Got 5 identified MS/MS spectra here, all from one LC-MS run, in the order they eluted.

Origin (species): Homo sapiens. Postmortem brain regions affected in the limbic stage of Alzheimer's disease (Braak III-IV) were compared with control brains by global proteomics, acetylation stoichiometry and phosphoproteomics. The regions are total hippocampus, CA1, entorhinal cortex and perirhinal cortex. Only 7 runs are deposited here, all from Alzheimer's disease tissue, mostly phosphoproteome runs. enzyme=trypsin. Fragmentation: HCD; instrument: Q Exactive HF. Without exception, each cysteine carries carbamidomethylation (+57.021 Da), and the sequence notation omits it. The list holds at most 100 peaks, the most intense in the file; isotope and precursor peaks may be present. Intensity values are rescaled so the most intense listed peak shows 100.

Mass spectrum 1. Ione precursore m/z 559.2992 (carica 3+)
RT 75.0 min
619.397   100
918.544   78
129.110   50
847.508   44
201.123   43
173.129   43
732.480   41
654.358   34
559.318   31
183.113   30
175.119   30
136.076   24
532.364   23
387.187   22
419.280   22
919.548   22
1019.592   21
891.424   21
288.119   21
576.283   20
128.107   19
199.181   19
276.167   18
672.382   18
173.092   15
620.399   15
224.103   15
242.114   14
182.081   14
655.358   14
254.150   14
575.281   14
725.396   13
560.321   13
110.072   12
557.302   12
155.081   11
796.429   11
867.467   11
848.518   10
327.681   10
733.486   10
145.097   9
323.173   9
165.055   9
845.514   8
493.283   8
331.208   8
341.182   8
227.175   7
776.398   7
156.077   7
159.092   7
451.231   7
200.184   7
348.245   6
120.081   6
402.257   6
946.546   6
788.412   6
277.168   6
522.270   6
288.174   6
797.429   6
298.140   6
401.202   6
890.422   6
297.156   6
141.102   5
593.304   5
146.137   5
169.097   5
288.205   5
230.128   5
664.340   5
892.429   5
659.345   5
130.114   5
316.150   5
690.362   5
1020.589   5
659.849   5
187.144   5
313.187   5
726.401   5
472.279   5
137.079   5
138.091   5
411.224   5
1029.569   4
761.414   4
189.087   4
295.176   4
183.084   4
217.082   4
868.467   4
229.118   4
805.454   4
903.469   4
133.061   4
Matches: {"ATSVPGPAQAAAPPEVGR": 0.99}
Bonds covered: 9 of 17
From protein: Protein bassoon (BSN, Q9UPA5)
Organism: Homo sapiens
Stretches of unproven order: A1-T2, S3-V4, P5-Q9, P14-E15, V16-G17
Assigned peaks: 145.097 a2; 155.081 b2-H2O; 173.092 b2; 175.119 y1; 242.114 b3-H2O; 327.681 y6^2+; 331.208 y3; 341.182 b4-H2O; 557.302 y5; 654.358 y6; 655.358 y6 isotope; 659.345 y14^2+; 659.849 y14^2+ isotope; 725.396 y7; 726.401 y7 isotope; 796.429 y8; 797.429 y8 isotope; 867.467 y9; 868.467 y9 isotope

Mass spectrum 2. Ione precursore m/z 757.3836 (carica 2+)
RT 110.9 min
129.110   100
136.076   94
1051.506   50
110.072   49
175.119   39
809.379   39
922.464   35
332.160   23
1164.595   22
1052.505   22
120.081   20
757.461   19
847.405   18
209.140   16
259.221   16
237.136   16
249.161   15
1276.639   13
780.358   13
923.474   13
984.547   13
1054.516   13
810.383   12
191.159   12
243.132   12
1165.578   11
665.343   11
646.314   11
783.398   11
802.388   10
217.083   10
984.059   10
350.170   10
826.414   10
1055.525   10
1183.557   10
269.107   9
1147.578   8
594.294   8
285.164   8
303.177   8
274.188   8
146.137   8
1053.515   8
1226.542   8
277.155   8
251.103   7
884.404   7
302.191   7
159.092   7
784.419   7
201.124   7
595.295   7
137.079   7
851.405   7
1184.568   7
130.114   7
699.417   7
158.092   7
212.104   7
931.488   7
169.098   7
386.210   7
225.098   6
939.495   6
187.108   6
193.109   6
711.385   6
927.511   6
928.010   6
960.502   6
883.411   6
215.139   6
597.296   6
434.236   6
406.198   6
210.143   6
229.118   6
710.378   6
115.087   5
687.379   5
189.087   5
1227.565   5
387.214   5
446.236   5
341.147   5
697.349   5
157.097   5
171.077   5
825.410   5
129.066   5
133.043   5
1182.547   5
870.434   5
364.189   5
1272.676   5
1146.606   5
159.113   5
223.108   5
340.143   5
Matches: {"VSYLEIYNEEVR": 0.99}
Bonds covered: 8 of 11
From protein: Kinesin-like protein KIF3A (KIF3A, Q9Y496)
Organism: Homo sapiens
Stretches of unproven order: V1-S2, N8-E10
Assigned peaks: 136.076 imm Y; 137.079 imm Y isotope; 158.092 y1-NH3; 159.113 a2; 169.098 b2-H2O; 175.119 y1; 187.108 b2; 274.188 y2; 332.160 b3-H2O; 350.170 b3; 364.189 SYL internal; 406.198 YLE internal; 646.314 y5; 687.379 b6-H2O; 809.379 y6; 810.383 y6 isotope; 922.464 y7; 923.474 y7 isotope; 1051.506 y8; 1052.505 y8 isotope; 1053.515 y8 2nd isotope; 1164.595 y9

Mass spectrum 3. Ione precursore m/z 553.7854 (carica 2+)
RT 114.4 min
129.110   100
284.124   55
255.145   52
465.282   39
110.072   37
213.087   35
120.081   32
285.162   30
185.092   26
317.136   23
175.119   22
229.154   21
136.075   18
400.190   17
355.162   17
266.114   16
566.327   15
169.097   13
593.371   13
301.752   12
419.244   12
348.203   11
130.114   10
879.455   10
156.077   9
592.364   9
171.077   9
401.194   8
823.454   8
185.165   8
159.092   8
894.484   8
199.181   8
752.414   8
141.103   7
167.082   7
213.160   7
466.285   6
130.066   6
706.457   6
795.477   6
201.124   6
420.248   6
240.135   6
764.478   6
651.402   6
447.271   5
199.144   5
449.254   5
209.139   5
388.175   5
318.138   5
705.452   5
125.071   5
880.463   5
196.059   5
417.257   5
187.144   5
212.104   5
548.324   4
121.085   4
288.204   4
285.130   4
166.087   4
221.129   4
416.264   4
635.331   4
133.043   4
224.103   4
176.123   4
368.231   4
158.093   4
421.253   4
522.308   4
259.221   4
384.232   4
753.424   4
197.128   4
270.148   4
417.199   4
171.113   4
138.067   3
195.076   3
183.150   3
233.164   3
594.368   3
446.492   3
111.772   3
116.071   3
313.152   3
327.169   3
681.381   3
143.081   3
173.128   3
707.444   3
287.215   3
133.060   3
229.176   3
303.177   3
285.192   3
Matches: {"DPAAWTPLHV": 0.99}
Bonds covered: 7 of 9
From protein: Hyaluronan and proteoglycan link protein 4 (HAPLN4, Q86UW8)
Organism: Homo sapiens
Stretches of unproven order: D1-P2, H9-V10
Assigned peaks: 110.072 imm H; 159.092 imm W; 185.092 a2; 195.076 b2-H2O; 213.087 b2; 240.135 PAA internal; 255.145 y2; 266.114 b3-H2O; 284.124 b3; 285.130 b3 isotope; 327.169 a4; 348.203 PLH internal; 355.162 b4; 368.231 y3; 447.271 y4-H2O; 449.254 TPLH internal; 465.282 y4; 466.285 y4 isotope; 548.324 y5-H2O; 566.327 y5; 752.414 y6; 753.424 y6 isotope; 823.454 y7; 894.484 y8

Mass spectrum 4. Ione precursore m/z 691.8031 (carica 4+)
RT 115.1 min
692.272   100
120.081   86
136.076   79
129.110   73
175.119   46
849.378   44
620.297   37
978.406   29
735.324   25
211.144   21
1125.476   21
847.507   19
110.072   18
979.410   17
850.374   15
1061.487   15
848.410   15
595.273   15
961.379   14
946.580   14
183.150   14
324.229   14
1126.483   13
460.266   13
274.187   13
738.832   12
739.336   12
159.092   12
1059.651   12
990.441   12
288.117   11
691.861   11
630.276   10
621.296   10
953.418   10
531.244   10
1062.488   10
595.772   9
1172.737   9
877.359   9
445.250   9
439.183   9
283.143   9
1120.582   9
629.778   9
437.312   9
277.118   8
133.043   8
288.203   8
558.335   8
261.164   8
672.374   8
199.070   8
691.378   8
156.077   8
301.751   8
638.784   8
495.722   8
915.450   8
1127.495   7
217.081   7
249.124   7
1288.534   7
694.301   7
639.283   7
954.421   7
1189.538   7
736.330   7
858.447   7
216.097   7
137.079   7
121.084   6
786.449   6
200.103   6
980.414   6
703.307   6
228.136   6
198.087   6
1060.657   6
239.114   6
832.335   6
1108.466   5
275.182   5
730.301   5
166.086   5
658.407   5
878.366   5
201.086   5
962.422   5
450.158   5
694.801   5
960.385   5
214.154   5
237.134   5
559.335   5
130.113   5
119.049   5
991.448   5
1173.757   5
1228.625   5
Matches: {"FPHHDNELAQSEAYFENDCWVR": 0.99}
Bonds covered: 14 of 21
From protein: Cysteine--tRNA ligase, cytoplasmic (CARS1, P49589)
Organism: Homo sapiens
Stretches of unproven order: F1-E7, E16-N17
Assigned peaks: 110.072 imm H; 120.081 imm F; 121.084 imm F isotope; 133.043 imm C(cam); 136.076 imm Y; 137.079 imm Y isotope; 159.092 imm W; 175.119 y1; 198.087 QS-H2O internal; 199.070 SE-H2O internal; 200.103 AQ internal; 201.086 EA internal; 216.097 QS internal; 217.081 SE internal; 249.124 FE-CO internal; 274.187 y2; 277.118 FE internal; 288.117 SEA internal; 439.183 b7^2+; 460.266 y3; 495.722 b8^2+; 531.244 b9^2+; 595.273 b10^2+; 595.772 b10^2+ isotope; 620.297 y4; 621.296 y4 isotope; 629.778 b11-H2O^2+; 630.276 b11-NH3^2+; 638.784 b11^2+; 639.283 b11^2+ isotope; 694.301 b12-H2O^2+; 694.801 b12-H2O^2+ isotope; 703.307 b12^2+; 730.301 b6-H2O; 735.324 y5; 736.330 y5 isotope; 738.832 b13^2+; 739.336 b13^2+ isotope; 832.335 y6-NH3; 877.359 b7; 878.366 b7 isotope; 961.379 y7-NH3; 978.406 y7; 979.410 y7 isotope; 980.414 y7 2nd isotope; 990.441 b8; 991.448 b8 isotope; 1061.487 b9; 1062.488 b9 isotope; 1125.476 y8; 1126.483 y8 isotope; 1127.495 y8 2nd isotope; 1189.538 b10; 1288.534 y9

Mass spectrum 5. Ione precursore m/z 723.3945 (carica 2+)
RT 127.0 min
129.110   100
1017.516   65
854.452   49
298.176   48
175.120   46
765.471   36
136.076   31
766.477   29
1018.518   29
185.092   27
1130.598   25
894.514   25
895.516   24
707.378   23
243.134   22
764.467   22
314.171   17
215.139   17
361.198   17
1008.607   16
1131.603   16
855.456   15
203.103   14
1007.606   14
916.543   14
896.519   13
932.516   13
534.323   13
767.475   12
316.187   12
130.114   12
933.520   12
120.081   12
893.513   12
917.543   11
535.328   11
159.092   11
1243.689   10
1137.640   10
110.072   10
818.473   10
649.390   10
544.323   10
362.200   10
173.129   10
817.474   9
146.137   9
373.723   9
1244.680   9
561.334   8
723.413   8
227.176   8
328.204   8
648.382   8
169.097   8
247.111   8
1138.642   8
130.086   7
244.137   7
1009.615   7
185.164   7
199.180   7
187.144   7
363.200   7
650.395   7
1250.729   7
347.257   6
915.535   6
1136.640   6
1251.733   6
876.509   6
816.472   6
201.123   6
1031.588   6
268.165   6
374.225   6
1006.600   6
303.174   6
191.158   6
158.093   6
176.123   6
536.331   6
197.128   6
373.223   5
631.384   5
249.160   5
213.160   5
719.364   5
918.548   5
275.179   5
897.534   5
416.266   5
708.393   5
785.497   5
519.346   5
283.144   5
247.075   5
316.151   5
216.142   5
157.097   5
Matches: {"TTLLYFYQQLR": 0.99}
Bonds covered: 8 of 10
From protein: Protein-tyrosine kinase 2-beta (PTK2B, Q14289)
Organism: Homo sapiens
Stretches of unproven order: Q9-L10
Assigned peaks: 120.081 imm F; 136.076 imm Y; 158.093 y1-NH3; 175.120 y1; 176.123 y1 isotope; 185.092 b2-H2O; 203.103 b2; 298.176 b3-H2O; 316.187 b3; 416.266 y3; 544.323 y4; 707.378 y5; 854.452 y6; 855.456 y6 isotope; 1017.516 y7; 1018.518 y7 isotope; 1130.598 y8; 1131.603 y8 isotope; 1243.689 y9